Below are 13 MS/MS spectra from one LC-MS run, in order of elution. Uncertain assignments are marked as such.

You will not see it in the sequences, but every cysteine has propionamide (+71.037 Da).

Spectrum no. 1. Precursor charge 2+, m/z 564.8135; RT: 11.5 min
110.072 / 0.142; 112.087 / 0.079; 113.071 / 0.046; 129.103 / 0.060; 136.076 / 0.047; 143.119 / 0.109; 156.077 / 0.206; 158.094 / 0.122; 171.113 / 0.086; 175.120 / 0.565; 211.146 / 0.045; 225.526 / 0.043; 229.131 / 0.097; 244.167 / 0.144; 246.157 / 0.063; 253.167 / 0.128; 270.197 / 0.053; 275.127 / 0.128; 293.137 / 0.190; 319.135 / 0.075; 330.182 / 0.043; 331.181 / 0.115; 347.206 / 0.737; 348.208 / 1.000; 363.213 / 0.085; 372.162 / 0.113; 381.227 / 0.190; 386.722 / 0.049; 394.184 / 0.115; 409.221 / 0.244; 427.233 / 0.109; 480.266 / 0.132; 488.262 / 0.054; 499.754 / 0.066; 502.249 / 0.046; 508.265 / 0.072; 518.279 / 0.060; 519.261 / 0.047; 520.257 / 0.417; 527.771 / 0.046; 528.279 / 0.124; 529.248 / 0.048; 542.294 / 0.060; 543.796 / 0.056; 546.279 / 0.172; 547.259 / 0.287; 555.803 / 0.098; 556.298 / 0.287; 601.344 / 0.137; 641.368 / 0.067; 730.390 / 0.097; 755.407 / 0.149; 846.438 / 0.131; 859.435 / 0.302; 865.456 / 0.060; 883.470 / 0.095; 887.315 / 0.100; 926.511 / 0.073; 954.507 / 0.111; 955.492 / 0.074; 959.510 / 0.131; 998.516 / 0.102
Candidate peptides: unknown

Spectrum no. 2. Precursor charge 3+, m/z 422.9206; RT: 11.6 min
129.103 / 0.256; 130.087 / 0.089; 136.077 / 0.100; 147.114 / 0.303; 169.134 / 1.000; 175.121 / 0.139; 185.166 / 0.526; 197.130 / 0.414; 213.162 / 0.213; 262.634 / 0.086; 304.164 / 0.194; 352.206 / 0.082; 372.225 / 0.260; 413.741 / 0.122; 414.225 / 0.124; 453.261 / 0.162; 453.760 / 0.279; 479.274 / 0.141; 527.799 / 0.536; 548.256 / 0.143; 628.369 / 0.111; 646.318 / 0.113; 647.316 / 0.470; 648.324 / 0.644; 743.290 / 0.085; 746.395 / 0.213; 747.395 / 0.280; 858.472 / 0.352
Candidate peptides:
  LVPVTEKQPQK - good
Annotated peaks:
y1: 147.114
y3: 372.225
y7: 858.472
y8^2+: 479.274
y9^2+: 527.799
y9^3+: 352.206
b2: 213.162
y1-18: 129.103
y1-17: 130.087
a2: 185.166

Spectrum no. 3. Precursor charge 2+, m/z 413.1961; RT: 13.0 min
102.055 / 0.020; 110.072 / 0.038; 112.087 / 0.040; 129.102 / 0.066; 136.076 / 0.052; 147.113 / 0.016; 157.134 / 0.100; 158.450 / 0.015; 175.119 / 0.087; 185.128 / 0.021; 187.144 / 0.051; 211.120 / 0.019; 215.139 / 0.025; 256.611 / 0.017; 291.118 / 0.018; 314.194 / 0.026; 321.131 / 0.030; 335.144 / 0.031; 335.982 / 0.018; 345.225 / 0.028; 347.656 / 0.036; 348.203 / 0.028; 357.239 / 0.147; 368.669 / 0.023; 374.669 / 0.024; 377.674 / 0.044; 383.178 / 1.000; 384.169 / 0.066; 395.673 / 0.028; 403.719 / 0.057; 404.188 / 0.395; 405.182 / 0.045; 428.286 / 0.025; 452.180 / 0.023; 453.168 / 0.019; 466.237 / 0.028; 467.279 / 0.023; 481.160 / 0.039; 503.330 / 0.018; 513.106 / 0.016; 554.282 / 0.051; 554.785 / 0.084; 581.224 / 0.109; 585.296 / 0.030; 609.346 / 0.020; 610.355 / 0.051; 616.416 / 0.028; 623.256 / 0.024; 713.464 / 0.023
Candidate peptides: unknown

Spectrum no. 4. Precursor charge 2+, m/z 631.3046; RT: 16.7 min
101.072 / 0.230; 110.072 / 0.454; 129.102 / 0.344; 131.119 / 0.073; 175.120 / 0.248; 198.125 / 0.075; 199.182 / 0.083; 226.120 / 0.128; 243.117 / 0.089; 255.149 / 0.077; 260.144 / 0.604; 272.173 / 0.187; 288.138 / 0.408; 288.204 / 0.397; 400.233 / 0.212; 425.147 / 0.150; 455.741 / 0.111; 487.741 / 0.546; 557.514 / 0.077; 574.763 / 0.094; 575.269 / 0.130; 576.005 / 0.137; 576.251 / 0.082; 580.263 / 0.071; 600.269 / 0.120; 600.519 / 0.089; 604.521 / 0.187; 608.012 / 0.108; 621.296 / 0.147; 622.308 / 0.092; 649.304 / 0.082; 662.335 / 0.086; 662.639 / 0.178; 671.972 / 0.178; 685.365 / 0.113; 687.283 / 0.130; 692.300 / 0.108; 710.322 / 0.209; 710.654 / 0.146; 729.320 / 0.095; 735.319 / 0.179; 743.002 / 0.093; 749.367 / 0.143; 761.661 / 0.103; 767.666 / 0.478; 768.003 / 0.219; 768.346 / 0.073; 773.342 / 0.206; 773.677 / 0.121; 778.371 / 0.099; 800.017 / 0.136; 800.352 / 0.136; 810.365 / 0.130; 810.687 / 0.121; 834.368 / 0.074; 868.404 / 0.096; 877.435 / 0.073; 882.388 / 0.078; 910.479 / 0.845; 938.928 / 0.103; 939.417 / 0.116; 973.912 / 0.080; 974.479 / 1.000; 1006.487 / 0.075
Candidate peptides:
  ICPQQAM[Oxidation]DLR - good
Annotated peaks:
y1: 175.120
y2: 288.204
y5: 621.296
y6: 749.367
y7: 877.435
y8: 974.479
y8^2+: 487.741
y9^2+: 574.763
b2: 288.138
y6-64: 685.365
y8-64: 910.479
y8-64^2+: 455.741
a2: 260.144
precursor-18^2+: 622.308
internal PQQAM[Oxidation]D: 687.283
Q immonium: 101.072
y9^2+ 13C: 575.269

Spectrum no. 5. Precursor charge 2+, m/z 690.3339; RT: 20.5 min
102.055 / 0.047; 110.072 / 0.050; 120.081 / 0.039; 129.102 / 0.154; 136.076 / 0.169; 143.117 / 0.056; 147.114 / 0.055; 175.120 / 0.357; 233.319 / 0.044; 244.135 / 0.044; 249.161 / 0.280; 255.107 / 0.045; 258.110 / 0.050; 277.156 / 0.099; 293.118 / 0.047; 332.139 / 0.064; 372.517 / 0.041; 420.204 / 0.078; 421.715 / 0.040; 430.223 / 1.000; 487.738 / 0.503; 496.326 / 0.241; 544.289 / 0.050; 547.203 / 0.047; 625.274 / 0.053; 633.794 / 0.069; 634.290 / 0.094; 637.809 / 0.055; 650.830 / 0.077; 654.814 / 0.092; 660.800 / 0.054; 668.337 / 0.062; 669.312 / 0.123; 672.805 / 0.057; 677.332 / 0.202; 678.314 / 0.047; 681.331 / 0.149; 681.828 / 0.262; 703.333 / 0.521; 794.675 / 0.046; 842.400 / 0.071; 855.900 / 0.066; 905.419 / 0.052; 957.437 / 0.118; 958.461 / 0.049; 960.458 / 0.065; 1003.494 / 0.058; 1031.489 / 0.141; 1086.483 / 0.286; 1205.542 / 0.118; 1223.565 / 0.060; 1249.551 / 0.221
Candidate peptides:
  IYEDRPWACR - firm
Annotated peaks:
y1: 175.120
y3: 420.204
y5: 703.333
y6^2+: 430.223
y7^2+: 487.738
y9^2+: 633.794
b2: 277.156
b5: 677.332
b7: 960.458
b8: 1031.489
b9: 1205.542
y2-17: 332.139
y6-17: 842.400
y6-17^2+: 421.715
y7-17: 957.437
y8-17: 1086.483
y9-17: 1249.551
y9-17^2+: 625.274
a2: 249.161
precursor-18^2+: 681.331
precursor-17^2+: 681.828
E immonium: 102.055
Y immonium: 136.076
y9^2+ 13C: 634.290

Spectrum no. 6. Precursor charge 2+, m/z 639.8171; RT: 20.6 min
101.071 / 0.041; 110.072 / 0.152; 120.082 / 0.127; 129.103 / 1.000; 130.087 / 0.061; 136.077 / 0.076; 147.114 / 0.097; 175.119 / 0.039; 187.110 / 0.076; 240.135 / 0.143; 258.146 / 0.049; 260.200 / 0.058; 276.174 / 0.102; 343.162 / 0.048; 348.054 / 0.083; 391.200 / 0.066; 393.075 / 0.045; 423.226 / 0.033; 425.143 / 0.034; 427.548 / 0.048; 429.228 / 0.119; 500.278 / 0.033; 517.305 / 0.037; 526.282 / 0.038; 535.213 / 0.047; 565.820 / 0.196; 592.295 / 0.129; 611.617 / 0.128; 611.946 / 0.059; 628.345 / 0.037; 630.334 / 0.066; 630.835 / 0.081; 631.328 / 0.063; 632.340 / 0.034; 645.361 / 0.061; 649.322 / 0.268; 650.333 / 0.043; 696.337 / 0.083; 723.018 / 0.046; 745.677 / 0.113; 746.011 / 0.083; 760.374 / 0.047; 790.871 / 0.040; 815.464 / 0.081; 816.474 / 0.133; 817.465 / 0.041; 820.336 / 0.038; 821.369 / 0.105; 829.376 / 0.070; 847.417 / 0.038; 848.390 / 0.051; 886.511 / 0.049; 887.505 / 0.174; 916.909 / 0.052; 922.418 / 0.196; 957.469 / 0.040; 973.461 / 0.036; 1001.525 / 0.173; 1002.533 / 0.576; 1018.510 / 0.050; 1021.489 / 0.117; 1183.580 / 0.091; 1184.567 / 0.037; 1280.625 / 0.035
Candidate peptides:
  GTVVTGDPEFEK - good
Annotated peaks:
y1: 147.114
y3: 423.226
y5: 649.322
y7: 821.369
y8: 922.418
y9: 1021.489
b3: 258.146
y1-18: 129.103
y1-17: 130.087
b3-18: 240.135
F immonium: 120.082

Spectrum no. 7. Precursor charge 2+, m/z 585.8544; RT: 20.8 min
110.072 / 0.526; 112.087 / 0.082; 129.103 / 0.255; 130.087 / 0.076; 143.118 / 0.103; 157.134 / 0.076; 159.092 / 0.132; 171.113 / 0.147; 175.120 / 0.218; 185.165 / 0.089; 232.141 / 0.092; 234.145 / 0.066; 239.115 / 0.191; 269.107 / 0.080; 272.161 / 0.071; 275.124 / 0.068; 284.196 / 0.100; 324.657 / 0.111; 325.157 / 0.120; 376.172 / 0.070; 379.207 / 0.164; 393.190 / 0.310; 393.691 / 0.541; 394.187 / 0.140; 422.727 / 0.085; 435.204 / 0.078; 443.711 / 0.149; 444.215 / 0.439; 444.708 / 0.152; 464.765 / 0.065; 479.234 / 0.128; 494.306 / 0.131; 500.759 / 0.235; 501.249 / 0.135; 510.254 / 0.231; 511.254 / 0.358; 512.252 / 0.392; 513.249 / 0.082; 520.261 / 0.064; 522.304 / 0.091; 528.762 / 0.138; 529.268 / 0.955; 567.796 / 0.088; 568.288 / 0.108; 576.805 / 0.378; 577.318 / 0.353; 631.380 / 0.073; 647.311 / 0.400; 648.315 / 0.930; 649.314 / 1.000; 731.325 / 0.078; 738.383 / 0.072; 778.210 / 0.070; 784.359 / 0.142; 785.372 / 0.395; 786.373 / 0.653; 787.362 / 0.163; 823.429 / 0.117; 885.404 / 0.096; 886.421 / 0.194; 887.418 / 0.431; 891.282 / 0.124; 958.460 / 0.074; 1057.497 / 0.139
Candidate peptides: unassigned

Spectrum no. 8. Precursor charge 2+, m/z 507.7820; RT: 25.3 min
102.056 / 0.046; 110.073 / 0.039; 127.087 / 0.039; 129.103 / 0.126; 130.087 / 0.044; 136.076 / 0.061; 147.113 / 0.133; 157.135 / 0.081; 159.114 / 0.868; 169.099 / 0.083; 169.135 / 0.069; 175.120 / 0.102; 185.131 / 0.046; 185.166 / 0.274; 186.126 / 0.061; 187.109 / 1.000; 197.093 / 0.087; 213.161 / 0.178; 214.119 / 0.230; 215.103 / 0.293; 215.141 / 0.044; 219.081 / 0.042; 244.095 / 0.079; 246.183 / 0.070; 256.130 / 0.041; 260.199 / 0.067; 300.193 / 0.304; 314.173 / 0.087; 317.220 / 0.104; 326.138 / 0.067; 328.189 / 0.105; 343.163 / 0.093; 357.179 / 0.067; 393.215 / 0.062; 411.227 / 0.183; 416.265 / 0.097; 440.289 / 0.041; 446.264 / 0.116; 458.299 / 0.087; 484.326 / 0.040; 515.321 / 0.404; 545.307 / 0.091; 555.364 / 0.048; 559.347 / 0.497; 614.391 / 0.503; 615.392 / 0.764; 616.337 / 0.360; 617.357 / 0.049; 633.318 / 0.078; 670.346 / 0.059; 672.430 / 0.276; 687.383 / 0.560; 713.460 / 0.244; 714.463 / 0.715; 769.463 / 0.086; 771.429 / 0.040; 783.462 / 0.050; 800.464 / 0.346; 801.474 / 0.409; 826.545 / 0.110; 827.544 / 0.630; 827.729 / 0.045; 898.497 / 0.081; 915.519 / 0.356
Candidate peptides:
  DVLAAELQR - fair
Annotated peaks:
y1: 175.120
y3: 416.265
y4: 545.307
y6: 687.383
y7: 800.464
b2: 215.103
b3: 328.189
b2-18: 197.093
a2: 187.109
a3: 300.193
internal AEL: 314.173
E immonium: 102.056
Likely also present: SVIVVGPTLK [z=2] - y1 147.113, y2 260.199, y4 458.299, y5 515.321, y6 614.391, y7 713.460, y8 826.545

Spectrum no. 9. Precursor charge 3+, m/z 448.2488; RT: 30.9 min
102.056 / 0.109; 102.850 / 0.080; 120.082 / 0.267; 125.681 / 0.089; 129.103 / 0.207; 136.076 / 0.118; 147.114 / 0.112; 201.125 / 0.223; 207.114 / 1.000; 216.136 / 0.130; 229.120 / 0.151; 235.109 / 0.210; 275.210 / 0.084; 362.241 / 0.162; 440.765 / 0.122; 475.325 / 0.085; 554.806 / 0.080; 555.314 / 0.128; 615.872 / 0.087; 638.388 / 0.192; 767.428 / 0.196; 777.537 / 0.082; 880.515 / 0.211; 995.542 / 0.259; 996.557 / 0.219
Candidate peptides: unidentified

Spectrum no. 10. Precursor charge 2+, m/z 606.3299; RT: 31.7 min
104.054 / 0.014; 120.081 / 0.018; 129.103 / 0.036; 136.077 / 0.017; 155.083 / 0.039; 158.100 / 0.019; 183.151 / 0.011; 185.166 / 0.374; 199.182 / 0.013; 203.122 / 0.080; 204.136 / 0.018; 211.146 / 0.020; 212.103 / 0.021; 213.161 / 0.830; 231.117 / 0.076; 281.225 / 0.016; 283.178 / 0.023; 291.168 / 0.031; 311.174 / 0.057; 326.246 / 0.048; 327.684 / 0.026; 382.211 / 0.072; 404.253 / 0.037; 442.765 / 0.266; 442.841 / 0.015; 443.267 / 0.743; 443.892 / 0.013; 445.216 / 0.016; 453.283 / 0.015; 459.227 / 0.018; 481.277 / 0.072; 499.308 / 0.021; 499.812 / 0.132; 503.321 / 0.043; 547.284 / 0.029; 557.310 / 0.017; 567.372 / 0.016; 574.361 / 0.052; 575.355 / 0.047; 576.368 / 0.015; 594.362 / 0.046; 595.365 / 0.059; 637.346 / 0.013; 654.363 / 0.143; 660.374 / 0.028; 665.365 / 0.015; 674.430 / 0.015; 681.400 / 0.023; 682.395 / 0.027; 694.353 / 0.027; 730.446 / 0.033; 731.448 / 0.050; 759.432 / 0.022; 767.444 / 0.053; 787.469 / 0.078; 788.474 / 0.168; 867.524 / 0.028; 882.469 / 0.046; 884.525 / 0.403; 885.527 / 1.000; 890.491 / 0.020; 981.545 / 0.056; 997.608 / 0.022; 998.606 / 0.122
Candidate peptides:
  MVVDLPPGLRD - fair
Annotated peaks:
y5: 557.310
y6: 654.363
y6^2+: 327.684
y7: 767.444
y8: 882.469
y9: 981.545
b2: 231.117
b4: 445.216
b6-18: 637.346
a2: 203.122
M immonium: 104.054
Likely also present: VIIPGGVAVLSGK [z=2] - y2 204.136, b2 213.161, y3 291.168, b3 326.246, y4 404.253, y5 503.321, y6 574.361, y8 730.446, y9 787.469, y10 884.525, y11 997.608

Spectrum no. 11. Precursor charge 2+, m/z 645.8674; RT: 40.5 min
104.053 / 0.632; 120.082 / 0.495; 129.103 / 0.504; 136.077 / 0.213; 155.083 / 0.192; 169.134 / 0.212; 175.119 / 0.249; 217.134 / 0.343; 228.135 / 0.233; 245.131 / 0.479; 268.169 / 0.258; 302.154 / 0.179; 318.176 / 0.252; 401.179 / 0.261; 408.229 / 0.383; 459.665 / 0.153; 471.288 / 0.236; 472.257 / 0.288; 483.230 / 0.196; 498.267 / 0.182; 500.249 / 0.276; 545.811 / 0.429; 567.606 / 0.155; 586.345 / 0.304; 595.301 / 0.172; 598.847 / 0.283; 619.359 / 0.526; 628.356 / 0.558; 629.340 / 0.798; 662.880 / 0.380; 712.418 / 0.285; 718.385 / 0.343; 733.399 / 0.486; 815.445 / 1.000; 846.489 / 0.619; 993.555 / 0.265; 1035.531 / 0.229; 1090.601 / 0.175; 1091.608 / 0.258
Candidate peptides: unknown

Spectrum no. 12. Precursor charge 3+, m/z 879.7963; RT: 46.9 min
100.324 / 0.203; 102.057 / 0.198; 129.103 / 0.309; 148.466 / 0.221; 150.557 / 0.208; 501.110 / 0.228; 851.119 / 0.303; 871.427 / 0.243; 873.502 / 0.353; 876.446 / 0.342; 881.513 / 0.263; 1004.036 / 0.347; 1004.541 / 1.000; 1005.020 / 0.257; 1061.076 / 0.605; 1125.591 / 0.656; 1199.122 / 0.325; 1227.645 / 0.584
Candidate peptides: none found

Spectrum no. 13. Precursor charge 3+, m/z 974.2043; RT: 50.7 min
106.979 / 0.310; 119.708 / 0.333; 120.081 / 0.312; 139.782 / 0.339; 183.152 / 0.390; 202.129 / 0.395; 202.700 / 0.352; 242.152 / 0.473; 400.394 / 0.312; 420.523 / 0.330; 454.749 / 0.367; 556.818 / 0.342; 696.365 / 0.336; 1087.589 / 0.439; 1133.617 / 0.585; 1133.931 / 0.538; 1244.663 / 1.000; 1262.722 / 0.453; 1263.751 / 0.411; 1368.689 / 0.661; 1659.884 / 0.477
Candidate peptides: no reliable match

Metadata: This sample is of Desulfofundulus sp. TPOSR origin. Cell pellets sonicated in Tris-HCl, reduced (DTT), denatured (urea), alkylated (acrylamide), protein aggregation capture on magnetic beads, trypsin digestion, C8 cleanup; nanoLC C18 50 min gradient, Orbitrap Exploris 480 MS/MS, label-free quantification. The sample: strain: TPOSR (DSM 110707); genome: GCF_011393055.1; material: cells; treatment: lactate (20 mM) as electron donor; time: mid-exponential phase. The digestion used trypsin. The instrument was Orbitrap Exploris 480, and the fragmentation method was HCD.